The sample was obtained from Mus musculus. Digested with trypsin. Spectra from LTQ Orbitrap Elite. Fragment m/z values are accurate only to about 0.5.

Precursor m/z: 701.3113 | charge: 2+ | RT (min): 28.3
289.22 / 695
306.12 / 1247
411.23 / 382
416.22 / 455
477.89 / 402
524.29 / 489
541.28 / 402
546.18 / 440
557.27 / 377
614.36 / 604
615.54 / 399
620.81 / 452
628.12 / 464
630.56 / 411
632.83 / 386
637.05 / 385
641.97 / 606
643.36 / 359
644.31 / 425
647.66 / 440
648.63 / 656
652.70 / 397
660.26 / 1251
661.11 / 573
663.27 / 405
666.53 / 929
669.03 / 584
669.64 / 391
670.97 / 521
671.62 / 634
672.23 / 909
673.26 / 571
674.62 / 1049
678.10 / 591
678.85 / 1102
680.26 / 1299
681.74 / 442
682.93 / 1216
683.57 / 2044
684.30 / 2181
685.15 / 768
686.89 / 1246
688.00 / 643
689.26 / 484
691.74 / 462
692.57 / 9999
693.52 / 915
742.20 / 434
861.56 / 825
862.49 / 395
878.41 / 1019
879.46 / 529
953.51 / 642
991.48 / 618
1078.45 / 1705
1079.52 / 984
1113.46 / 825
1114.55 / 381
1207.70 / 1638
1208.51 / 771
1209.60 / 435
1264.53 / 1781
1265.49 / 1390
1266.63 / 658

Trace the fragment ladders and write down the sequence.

A neutral mass of 1400.608 Da follows from the precursor at m/z 701.3113 with charge 2+.

Stepping through the y ions from the C-terminus, beginning from water plus a proton (19.018):
y2 289.22: +270.20 = maybe N + R; order not shown
y4 546.18: +256.96 = maybe A + W, or C(+57.02) + P, or E + K/Q, or R + T; order not shown
y5 660.26: +114.08 = N
y ion 878.41: +218.15 = maybe A + F, or A + M(+15.99), or M + S; order not shown
y ion 991.48: +113.07 = L/I
y ion 1078.45: +86.97 = S
y ion 1207.70: +129.25 = E
y ion 1264.53: +56.83 = G
End of the y ladder to MH+: 137.09 = H

b ions read from the N-terminal end; the starting point is a proton (1.007):
b ion 411.23: +410.22 = a gap of unknown composition
b ion 524.29: +113.06 = L/I
b ion 742.20: +217.91 = maybe A + F, or A + M(+15.99), or M + S; order not shown
b ion 1113.46: +371.26 = a gap of unknown composition
What is left from the last b ion to MH+ less water: 270.14 = maybe N + R; order not shown

From these steps alone: HGESL[gap 217.91]N[gap 256.96][gap 270.20]. Any L could be I.

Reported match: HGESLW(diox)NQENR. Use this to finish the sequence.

W(diox) weighs 218.069, for the gap of 217.91.
QE weighs 257.101, for the gap of 256.96.
NR weighs 270.144, for the gap of 270.20.
Its calculated mass is 1400.607 Da, and the precursor gives 1400.608.

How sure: 0.90
Marked peaks: y2 = 289.22, b3-H2O = 306.12, b4 = 411.23, b5 = 524.29, y4 = 546.18, y10++ = 632.83, y5-NH3 = 643.36, y5 = 660.26, y5 isotope = 661.11, p-H2O++ = 692.57, b6 = 742.20, y6 = 878.41, y6 isotope = 879.46, y7 = 991.48, y8 = 1078.45, y8 isotope = 1079.52, b9 = 1113.46, b9 isotope = 1114.55, y9 = 1207.70, y9 isotope = 1208.51, y10 = 1264.53, y10 isotope = 1265.49